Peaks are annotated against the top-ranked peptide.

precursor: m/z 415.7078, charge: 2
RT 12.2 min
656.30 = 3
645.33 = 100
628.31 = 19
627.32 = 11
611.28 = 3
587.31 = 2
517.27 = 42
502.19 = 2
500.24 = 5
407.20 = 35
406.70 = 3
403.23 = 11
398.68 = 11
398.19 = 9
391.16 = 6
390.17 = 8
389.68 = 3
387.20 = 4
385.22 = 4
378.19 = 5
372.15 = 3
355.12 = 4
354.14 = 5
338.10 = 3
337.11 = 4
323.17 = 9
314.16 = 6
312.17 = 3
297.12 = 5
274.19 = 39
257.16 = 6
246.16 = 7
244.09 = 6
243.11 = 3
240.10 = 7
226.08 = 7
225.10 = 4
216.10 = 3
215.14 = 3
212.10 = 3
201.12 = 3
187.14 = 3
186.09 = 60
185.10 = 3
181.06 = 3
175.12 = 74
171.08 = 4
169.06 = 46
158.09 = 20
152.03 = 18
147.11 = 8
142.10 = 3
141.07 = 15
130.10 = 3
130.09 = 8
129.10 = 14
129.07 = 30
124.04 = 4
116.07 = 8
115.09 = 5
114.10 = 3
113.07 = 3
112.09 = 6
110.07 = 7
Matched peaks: {"imm R-NH3": 112.09, "a2": 158.09, "b2-NH3": 169.06, "y1": 175.12, "b2": 186.09, "int(NE-CO)": 216.10, "int(NE-H2O)": 226.08, "int(QN)": 243.11, "int(NE)": 244.09, "y2-NH3": 257.16, "y2": 274.19, "b3-NH3": 297.12, "y5-H2O 2+": 314.16, "y5 2+": 323.17, "int(QNE-H2O)": 354.14, "int(QNE)": 372.15, "y6-H2O 2+": 378.19, "y3-H2O": 385.22, "y6 2+": 387.20, "y3": 403.23, "p-H2O 2+": 406.70, "p-NH3 2+": 407.20, "y4-NH3": 500.24, "y4": 517.27, "y5-H2O": 627.32, "y5-NH3": 628.31, "y5": 645.33, "b6": 656.30}
Best hit: GQQNEVR
How sure: high, 99%
Precursor mass error: -3.8 ppm
Matched intensity: 70%
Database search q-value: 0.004
Precursor neutral mass: 829.401 Da
Order not shown by the fragments: none

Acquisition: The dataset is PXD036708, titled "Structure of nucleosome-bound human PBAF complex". Organism: Homo sapiens. Sample details: strain: Expi293F; material: purified recombinant PBAF complex bound to acetylated nucleosome; treatment: DSS cross-linking with ADP-BeF3. Digestion was done with trypsin. Fragmentation by HCD; spectra measured on Q Exactive.